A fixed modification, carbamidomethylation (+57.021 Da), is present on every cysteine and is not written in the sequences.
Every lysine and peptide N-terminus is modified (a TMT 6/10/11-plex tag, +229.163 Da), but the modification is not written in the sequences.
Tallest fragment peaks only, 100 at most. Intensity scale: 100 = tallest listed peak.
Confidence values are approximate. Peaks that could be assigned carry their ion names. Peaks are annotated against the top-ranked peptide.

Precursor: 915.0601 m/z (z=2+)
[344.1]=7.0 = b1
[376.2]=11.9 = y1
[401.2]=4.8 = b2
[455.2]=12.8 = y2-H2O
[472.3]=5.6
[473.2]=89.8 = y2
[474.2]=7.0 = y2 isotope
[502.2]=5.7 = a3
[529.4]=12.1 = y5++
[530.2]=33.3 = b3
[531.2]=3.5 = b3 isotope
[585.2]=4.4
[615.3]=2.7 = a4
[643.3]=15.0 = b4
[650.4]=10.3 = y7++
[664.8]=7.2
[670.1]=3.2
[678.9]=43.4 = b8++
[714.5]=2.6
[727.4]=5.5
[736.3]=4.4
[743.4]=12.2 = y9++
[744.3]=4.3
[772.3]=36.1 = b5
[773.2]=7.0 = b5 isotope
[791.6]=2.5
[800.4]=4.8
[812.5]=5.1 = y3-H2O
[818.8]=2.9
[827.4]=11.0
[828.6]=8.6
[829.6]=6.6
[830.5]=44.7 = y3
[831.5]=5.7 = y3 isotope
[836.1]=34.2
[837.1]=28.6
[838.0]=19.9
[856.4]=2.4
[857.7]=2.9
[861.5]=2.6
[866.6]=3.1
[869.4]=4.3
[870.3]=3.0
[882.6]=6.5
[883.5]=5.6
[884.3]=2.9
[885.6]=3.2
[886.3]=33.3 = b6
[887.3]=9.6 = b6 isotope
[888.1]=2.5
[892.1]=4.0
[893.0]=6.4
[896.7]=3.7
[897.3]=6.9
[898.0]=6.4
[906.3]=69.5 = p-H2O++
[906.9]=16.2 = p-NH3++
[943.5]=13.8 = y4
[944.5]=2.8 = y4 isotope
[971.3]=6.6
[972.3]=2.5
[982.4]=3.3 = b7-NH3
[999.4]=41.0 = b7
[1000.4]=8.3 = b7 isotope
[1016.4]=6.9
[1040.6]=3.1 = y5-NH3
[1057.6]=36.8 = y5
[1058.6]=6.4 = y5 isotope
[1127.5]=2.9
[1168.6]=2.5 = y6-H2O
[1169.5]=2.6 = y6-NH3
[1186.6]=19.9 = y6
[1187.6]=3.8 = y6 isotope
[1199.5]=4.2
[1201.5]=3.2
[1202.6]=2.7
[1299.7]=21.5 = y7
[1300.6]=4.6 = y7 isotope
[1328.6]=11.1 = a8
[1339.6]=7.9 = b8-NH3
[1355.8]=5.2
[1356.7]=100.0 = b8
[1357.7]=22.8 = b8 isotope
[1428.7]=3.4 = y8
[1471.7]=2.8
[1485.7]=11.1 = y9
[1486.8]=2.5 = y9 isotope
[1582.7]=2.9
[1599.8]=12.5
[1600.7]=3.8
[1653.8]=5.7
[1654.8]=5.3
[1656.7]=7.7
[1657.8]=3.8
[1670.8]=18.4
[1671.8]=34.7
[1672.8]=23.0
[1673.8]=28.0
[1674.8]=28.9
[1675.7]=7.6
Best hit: NGELENIKPK
Assignment confidence: firm
Chemical formula: C73[13C]12H144N17[15N]3O23 | Calculated mass: 1828.1027 Da | Intensity explained: 65% | Cleavages seen: 9 of 9 | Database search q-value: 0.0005 | Source protein: Platelet-activating factor acetylhydrolase IB subunit alpha2 (PAFAH1B2, P68402) | Taxon: Homo sapiens | Precursor neutral mass: 1828.106 Da | Order not fixed by the main ion series: none

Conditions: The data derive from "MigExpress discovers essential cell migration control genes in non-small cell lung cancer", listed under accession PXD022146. The biological material was derived from Homo sapiens. Sample details: material: cultured cells (cell lysate); medium: RPMI with 10% FBS. Protease used: trypsin. Fragmentation: CID; instrument: Orbitrap Fusion Lumos. Fragments were measured at unit resolution, so match them within 0.5 m/z.